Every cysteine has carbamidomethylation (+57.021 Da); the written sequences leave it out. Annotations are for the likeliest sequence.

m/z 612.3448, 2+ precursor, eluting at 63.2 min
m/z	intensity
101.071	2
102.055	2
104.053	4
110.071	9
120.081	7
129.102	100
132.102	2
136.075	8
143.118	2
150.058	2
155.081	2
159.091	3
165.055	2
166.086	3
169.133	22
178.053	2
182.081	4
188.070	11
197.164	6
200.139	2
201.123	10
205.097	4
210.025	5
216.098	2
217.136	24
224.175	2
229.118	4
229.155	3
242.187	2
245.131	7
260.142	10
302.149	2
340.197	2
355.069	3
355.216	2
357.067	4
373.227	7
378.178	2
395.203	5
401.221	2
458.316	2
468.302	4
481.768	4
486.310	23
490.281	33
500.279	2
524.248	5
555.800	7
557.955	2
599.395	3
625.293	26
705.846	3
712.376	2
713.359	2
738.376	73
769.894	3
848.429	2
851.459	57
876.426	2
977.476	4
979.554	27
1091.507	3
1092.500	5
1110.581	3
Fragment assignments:
y6+	738.38
y7+	851.46
y8++	490.28
y8+	979.55
y5+	625.29
a2+	217.14
b4+	486.31
internal MK	260.14
immonium Y	136.08
b3+	373.23
b2+	245.13
y9++	555.80
y3+	395.20
y4+	524.25
y1+	182.08
y8-NH3++	481.77
immonium M	104.05
b4-H2O+	468.30
b5+	599.40
immonium E	102.06
internal KI	242.19
y3-NH3+	378.18
a4+	458.32
internal LTER	500.28
b3-H2O+	355.22
Top candidate: LMKILTERGY
Posterior probability: 0.99
Lower-ranked matches: nothing close
Mods: none
Formula: C55H94N14O15S
Precursor mass error: +0.5 ppm
Bond coverage: 8 of 9
Stretches of unproven order: R8-G9

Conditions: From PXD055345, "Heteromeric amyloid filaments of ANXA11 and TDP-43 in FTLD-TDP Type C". The origin of the sample is Homo sapiens. Experimental condition: material: prefrontal cortex, sarkosyl-insoluble filament extract; clinical group: FTLD-TDP type C; extract: sarkosyl-insoluble, chymotrypsin digest; fraction: 4. The proteins underwent chymotrypsin digestion. Spectra were recorded on Q Exactive Plus using HCD fragmentation.